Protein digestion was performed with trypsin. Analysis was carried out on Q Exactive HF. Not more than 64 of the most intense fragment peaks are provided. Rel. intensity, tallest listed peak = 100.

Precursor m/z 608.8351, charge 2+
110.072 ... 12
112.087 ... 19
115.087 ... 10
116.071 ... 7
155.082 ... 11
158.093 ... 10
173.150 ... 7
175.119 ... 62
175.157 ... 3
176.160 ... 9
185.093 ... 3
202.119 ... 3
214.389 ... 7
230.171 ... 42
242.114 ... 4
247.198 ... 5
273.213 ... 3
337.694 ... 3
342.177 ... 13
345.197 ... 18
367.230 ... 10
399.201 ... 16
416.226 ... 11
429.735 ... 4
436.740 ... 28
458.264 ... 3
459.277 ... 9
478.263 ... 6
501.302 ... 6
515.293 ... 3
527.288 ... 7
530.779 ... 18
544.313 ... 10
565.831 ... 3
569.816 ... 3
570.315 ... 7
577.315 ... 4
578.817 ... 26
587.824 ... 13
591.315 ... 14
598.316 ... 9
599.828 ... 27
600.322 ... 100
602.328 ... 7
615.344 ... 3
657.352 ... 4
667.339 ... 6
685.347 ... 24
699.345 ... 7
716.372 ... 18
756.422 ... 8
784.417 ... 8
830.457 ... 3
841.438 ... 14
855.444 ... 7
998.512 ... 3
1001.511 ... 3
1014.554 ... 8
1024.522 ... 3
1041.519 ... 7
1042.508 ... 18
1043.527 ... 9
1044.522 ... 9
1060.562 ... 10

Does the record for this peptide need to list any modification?
Yes, the peptide is modified: a TMT 6/10/11-plex tag on the N-terminus.

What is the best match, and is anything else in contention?
[TMT6plex]-DRNSVGPSR, probability 99%

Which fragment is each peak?
112.087 immonium R-NH3 | 155.082 int GP | 158.093 y1-NH3 | 175.119 y1 | 185.093 int PS | 230.171 intact tag | 242.114 int GPS | 342.177 y3-NH3 | 345.197 b1 | 399.201 y4-NH3 | 416.226 y4 | 429.735 b6^2 | 436.740 y8^2 | 478.263 b7^2 | 501.302 b2 | 515.293 y5 | 598.316 b3-NH3 | 599.828 precursor-H2O^2 | 600.322 precursor-NH3^2 | 602.328 y6 | 615.344 b3 | 685.347 b4-NH3 | 699.345 y7-NH3 | 716.372 y7 | 784.417 b5-NH3 | 841.438 b6-NH3 | 855.444 y8-NH3

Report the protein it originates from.
DnaJ homolog subfamily B member 4 (Dnajb4, Q9D832), residues 145 to 153.

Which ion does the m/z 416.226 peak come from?
The ion y4 accounts for m/z 416.226: the last 4 residues (GPSR), charge 1+.

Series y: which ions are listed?
y1, y4, y5, y6, y7 and y8.